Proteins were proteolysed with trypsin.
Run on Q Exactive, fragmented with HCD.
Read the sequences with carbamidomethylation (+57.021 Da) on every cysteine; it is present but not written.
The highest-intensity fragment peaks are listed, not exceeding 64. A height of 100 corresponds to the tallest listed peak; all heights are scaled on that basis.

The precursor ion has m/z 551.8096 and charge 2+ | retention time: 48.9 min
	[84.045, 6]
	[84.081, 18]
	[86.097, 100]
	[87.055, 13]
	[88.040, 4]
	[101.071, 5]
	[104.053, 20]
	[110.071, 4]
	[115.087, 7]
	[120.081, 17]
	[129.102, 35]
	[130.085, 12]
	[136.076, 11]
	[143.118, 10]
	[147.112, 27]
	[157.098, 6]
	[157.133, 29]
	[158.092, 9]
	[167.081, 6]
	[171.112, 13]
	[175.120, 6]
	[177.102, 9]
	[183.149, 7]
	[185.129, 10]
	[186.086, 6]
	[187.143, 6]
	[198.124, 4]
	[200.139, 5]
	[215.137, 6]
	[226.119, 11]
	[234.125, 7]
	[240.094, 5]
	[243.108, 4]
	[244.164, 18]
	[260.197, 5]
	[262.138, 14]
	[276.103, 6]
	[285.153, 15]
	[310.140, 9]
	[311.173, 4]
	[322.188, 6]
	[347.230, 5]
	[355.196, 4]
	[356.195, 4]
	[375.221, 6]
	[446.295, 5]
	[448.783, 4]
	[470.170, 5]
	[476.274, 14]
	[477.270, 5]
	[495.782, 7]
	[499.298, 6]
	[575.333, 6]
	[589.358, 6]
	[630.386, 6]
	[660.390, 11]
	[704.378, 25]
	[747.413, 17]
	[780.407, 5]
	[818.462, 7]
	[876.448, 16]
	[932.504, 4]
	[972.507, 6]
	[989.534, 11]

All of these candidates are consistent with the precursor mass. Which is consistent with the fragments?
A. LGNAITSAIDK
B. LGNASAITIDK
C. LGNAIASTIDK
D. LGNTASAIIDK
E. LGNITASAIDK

B, that is, LGNASAITIDK.

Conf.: 99%
Peak labels: imm(L/I) 86.097, y(1)-H2O 129.102, AI-CO internal 157.133, y(1) 147.112, imm(K-NH3) 84.081, y(7) 747.413, b(3) 285.153, y(2) 262.138, y(4) 476.274, b(2) 171.112, imm(N) 87.055, y(1)-NH3 130.085, y(10) 989.534, y(6) 660.390, AI internal 185.129, a(2) 143.118, NA-CO internal 158.092, y(8) 818.462, y(5) 589.358, y(3) 375.221, IT internal 215.137, NA internal 186.086, y(10)-NH3 972.507, IT-CO internal 187.143, y(6)-NH3++ 322.188, imm(D) 88.040, GNA internal 243.108, y(9) 932.504, b(4) 356.195